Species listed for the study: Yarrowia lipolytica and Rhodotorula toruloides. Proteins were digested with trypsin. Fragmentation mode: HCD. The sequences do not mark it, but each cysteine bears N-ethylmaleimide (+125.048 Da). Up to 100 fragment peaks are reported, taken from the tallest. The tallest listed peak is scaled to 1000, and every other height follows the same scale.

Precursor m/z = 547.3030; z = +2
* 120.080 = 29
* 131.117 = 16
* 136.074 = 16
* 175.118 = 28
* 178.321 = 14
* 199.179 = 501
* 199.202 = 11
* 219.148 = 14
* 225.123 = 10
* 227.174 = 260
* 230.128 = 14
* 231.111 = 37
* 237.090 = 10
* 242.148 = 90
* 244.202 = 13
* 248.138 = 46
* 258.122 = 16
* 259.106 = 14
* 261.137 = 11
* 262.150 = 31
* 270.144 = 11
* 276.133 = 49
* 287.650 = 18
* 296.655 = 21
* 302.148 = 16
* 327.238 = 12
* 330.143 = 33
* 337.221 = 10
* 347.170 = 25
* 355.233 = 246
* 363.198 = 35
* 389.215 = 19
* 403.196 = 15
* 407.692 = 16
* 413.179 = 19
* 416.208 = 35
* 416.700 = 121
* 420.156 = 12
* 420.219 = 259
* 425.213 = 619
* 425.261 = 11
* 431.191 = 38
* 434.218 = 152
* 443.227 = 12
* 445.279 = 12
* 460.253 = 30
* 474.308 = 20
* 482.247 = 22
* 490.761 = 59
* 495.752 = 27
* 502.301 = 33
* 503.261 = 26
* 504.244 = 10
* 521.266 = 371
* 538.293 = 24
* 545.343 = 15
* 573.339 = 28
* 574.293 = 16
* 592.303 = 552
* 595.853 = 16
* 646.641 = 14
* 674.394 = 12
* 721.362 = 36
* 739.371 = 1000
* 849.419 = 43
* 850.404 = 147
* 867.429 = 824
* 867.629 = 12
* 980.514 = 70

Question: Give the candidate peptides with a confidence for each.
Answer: LLQFATGTSR, probability 99%

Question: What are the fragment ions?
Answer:
120.080  imm. F
175.118  y1
199.179  a2
227.174  b2
242.148  internal-LQ
248.138  internal-QF-CO
261.137  y5^2
262.150  y2
276.133  internal-QF
287.650  y6-H2O^2
296.655  y6^2
327.238  a3
337.221  b3-H2O
347.170  internal-QFA
355.233  b3
363.198  y3
389.215  internal-LQF
403.196  y4-NH3
420.219  y4
425.213  y8-H2O^2
434.218  y8^2
460.253  internal-LQFA
474.308  a4
482.247  y9-NH3^2
490.761  y9^2
502.301  b4
503.261  y5-H2O
504.244  y5-NH3
521.266  y5
538.293  precursor-H2O^2
545.343  a5
573.339  b5
574.293  y6-H2O
592.303  y6
721.362  y7-H2O
739.371  y7
849.419  y8-H2O
850.404  y8-NH3
867.429  y8
980.514  y9

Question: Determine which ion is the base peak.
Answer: It is y7 at m/z 739.371: the last 7 residues (FATGTSR), charge 1+.